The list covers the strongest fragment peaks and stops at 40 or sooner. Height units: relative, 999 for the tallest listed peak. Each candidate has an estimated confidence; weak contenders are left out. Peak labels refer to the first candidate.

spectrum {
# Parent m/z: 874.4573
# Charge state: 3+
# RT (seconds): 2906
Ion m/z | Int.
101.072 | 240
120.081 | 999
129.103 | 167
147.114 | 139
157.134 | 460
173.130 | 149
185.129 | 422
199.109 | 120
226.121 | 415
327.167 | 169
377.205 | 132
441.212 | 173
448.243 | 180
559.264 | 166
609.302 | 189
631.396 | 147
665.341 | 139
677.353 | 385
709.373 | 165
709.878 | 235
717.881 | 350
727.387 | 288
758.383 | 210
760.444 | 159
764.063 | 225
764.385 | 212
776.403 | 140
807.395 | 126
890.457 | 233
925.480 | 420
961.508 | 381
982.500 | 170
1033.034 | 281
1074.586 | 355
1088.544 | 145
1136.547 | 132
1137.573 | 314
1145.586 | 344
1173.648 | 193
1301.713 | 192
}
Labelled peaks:
y1 147.114
y3 377.205
y4 448.243
y6 677.353
y8 890.457
y9 961.508
y10 1074.586
y11 1173.648
y12 1301.713
y17²⁺ 925.480
y18²⁺ 982.500
y19²⁺ 1033.034
y21²⁺ 1145.586
b2 185.129
y1-H2O 129.103
y5-NH3 559.264
y20-NH3²⁺ 1088.544
a2 157.134
int PQ 226.121
int PQT 327.167
int PQTN 441.212
int PQTNPA 609.302
imm. Q 101.072
imm. F 120.081
Likeliest peptide: ALFPQTNPAN[Deamidated]HQQVLANVTQATEK (prob. 85%)
Modified residues: deamidation on N10; Formula: C114H181N33O38; Monoisotopic mass: 2620.3245 Da; Cleavages seen: 14 of 23; Protein's organism: Saccharomyces cerevisiae; Neutral mass: 2620.350 Da

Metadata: The sample comes from Saccharomyces cerevisiae. Digest: trypsin. Fragmentation type: HCD.